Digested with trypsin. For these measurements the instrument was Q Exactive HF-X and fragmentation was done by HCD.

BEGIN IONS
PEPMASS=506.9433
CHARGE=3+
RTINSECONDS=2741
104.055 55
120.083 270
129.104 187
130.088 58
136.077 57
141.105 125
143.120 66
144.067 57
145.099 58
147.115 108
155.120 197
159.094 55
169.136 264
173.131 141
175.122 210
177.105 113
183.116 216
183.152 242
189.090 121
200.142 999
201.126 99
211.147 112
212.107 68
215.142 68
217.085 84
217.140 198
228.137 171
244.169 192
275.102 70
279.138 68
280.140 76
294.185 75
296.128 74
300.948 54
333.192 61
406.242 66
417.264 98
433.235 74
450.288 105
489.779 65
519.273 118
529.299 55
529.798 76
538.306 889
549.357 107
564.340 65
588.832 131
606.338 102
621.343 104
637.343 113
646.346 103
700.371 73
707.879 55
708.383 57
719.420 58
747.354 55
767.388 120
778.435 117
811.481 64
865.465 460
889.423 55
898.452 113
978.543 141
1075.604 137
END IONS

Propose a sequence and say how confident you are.
1) NIDTPLSNDVFKR [very strong, 99%]

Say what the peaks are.
120.083 (immonium F), 173.131 (internal LS-CO), 175.122 (y1), 183.116 (internal LS-H2O), 183.152 (internal PL-CO), 189.090 (internal DT-CO), 200.142 (a2), 201.126 (internal LS), 211.147 (internal PL), 217.085 (internal DT), 228.137 (b2), 433.235 (y7++), 450.288 (y3), 489.779 (y8++), 529.299 (y9-H2O++), 529.798 (y9-NH3++), 538.306 (y9++), 549.357 (y4), 588.832 (y10++), 637.343 (y11-H2O++), 646.346 (y11++), 778.435 (y6), 865.465 (y7), 978.543 (y8), 1075.604 (y9)

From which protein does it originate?
DUF2785 domain-containing protein (CNY62_05780, A0A291BXL7, Brochothrix thermosphacta), residues 100 to 112 (other genes whose proteins hold it: 1).